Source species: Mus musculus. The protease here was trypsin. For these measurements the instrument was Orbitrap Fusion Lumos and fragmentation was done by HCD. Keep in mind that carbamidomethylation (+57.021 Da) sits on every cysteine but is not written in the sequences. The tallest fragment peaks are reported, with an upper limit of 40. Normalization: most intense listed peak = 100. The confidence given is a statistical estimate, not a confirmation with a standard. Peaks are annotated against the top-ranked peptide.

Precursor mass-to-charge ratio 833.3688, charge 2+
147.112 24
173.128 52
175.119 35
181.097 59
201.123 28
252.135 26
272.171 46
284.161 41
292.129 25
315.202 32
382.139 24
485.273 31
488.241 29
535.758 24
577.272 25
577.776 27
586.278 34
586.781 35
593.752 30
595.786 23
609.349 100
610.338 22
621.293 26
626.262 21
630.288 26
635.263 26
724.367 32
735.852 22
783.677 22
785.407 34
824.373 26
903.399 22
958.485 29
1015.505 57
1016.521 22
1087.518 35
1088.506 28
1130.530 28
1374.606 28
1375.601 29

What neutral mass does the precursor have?
It comes to 1664.723 Da, via (m/z − 1.00728) × 2.

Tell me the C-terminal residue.
Arginine (R).

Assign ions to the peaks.
y1 (175.119), y2 (272.171), y5 (609.349), y6 (724.367), y8 (958.485), y9 (1015.505), y10 (1130.530), y11^2 (630.288), y12 (1374.606), b2 (292.129), y11-H2O^2 (621.293), y12 isotope (1375.601)

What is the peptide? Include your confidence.
1) YQDEDGPHDHSLPR | 99%

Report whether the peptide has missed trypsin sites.
Zero missed sites.

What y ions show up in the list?
y1, y2, y5, y6, y8, y9, y10, y11 and y12.

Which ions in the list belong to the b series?
b2.